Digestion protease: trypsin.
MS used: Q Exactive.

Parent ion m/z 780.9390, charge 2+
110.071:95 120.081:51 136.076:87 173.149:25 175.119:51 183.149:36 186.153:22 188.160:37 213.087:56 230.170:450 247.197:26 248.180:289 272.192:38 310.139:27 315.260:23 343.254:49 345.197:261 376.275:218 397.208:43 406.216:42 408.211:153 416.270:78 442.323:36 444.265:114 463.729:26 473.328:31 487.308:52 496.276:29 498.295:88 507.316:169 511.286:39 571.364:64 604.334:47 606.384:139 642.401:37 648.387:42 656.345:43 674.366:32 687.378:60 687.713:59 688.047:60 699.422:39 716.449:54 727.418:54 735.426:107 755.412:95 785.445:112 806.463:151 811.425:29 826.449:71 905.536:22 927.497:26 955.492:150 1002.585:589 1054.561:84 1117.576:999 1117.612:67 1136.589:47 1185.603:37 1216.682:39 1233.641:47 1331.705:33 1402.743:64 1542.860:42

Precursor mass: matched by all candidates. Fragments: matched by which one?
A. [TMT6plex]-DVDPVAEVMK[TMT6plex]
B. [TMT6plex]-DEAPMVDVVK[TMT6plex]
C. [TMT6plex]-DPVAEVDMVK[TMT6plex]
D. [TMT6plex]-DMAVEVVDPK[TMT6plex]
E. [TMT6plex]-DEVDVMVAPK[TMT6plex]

Candidate A.

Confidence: 99%
What each peak is: y7 = 1002.585; intact tag = 230.170; b1 = 345.197; y1 = 376.275; y2 = 507.316; y5 = 806.463; b7 = 955.492; y3 = 606.384; b2 = 444.265; y4 = 735.426; b5 = 755.412; b8 = 1054.561; a2 = 416.270; b6 = 826.449; y8 = 1117.612; a5 = 727.418; b4 = 656.345; int. PVAE = 397.208; y9 = 1216.682; b9 = 1185.603; int. PVAEV = 496.276; a7 = 927.497; y6 = 905.536